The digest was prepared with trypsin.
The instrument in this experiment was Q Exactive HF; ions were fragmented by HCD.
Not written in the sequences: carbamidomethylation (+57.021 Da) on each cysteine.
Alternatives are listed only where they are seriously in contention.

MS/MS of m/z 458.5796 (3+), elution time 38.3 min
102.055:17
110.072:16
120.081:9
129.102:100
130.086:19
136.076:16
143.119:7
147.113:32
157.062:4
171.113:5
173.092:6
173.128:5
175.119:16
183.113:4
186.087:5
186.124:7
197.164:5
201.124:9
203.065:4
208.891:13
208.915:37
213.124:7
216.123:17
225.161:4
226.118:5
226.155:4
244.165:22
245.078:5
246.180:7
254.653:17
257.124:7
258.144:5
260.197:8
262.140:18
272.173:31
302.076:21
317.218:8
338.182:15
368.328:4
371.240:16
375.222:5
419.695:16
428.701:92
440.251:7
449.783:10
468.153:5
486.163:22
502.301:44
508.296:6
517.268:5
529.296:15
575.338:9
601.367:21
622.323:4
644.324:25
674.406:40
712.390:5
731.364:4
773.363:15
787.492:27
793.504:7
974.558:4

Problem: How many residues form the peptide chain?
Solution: The peptide has 13 residues.

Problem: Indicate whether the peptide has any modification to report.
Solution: Negative.

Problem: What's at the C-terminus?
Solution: Lysine (K).

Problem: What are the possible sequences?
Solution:
  KEVTADEVNAAVK - 99%

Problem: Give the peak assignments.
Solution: y1 = 147.113, y2 = 246.180, y3 = 317.218, y5 = 502.301, y6 = 601.367, b2 = 258.144, b5 = 529.296, b6 = 644.324, b7 = 773.363, y1-H2O = 129.102, y1-NH3 = 130.086, y7-H2O = 712.390, b4-H2O = 440.251, internal NAA = 257.124, imm(E) = 102.055

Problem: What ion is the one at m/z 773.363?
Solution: m/z 773.363 is due to b7, that is, the first 7 residues (KEVTADE), charge 1+.

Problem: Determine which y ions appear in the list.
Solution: y1, y2, y3, y5 and y6.

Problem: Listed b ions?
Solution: b2, b5, b6 and b7.